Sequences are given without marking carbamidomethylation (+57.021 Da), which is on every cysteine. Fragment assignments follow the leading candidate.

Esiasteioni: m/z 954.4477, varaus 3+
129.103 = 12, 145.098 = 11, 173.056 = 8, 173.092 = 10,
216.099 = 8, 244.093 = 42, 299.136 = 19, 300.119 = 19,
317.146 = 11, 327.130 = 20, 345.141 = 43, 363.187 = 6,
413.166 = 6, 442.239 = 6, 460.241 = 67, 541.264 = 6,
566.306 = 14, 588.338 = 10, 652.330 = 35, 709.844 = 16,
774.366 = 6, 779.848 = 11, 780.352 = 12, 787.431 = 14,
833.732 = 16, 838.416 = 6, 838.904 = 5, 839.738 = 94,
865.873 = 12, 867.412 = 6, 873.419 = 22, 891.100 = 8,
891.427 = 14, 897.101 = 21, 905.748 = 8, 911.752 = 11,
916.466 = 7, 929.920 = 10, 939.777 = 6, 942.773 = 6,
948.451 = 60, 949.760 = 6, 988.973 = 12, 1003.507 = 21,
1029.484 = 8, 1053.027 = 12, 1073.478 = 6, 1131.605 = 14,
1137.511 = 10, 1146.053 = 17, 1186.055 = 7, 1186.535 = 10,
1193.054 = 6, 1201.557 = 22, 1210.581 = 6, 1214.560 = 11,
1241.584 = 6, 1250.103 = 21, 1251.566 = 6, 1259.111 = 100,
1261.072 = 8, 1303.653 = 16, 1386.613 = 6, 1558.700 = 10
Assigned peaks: [(363.187, "y3+ +SEK"), (460.241, "y4+ +P"), (588.338, "y5+ +K"), (787.431, "y7+ +AQ"), (916.466, "y8+ +E"), (1003.507, "y9+ +S"), (1131.605, "y10+ +K"), (566.306, "y10++"), (1303.653, "y12+ +GD"), (652.330, "y12++"), (709.844, "y13++ +N(deam)"), (774.366, "y14++ +E"), (838.416, "y15++ +K"), (988.973, "y18++ +ATE"), (1053.027, "y19++ +K"), (1146.053, "y21++ +GE"), (1210.581, "y22++ +E"), (1259.111, "y23++ +P"), (873.419, "y24+++ +T"), (897.101, "y25+++ +A"), (173.056, "b2+ +GD"), (244.093, "b3+ +A"), (345.141, "b4+ +T"), (1186.535, "b12+"), (1558.700, "b15+ +KEN(deam)"), (779.848, "b15++"), (865.873, "b17++ +GD"), (929.920, "b18++ +K"), (1073.478, "b21++ +SEA"), (1137.511, "b22++ +Q"), (1201.557, "b23++ +K"), (129.103, "y1-H2O+"), (173.092, "y3-H2O++"), (1250.103, "y23-H2O++"), (327.130, "b4-H2O+"), (1193.054, "b23-NH3++"), (216.099, "a3+"), (317.146, "a4+"), (948.451, "precursor-H2O+++"), (413.166, "internal-PEGE"), (541.264, "internal-PEGEK"), (780.352, "b15++ isotope")]
Proposed peptides:
1) GDATPEGEKATEKEN(deam)GDKSEAQKPSEK | 0.99
Modifications: deamidation on N15
Formula: C116H189N33O51
Monoisotopic mass: 2860.3210 Da
Bond coverage: 19 of 26
Organism: Homo sapiens
Measured neutral mass: 2860.321 Da

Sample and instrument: Sample species: Homo sapiens. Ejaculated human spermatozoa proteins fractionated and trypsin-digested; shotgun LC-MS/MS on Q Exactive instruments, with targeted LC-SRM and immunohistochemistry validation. Experimental condition: material: ejaculated spermatozoa. The digesting enzyme was trypsin. Precursors were fragmented using HCD.